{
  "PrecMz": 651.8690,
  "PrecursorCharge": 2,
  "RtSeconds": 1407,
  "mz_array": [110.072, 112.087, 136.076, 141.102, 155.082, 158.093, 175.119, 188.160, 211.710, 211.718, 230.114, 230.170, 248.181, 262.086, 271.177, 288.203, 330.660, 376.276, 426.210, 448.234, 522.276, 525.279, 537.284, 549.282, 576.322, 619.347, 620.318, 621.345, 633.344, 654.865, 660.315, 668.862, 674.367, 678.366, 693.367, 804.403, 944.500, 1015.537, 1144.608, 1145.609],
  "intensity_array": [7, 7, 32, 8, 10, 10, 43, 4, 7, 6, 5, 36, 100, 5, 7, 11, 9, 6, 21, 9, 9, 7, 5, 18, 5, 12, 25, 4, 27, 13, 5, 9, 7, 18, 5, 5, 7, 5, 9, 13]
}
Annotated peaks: y1 = 175.119 | y2 = 288.203 | b5 = 674.367 | b8 = 944.500 | b9 = 1015.537 | y1-NH3 = 158.093 | y2-NH3 = 271.177 | immonium R-NH3 = 112.087 | cleaved tag = 230.170
Leading candidate: (tmt)-GQGTTVGNALR, probable
Elemental formula: C51[13C]4H96N17[15N]O18 | Share of listed intensity explained: 24% | Bonds covered: 4 of 10 | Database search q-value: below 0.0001 | Taxon: Synechococcus elongatus

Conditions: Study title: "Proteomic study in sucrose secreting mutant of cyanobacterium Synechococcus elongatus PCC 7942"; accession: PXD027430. Organism: Synechococcus elongatus PCC 7942 = FACHB-805. Proteomic analysis of a Synechococcus elongatus PCC 7942 strain engineered for inducible sucrose secretion, to see how sucrose export changes the proteome. Samples were TMT-labelled and pooled, so the single run holds several conditions mixed together. Experimental condition: strain: PCC 7942. Protease: trypsin. Tandem mass spectra were obtained on Q Exactive HF.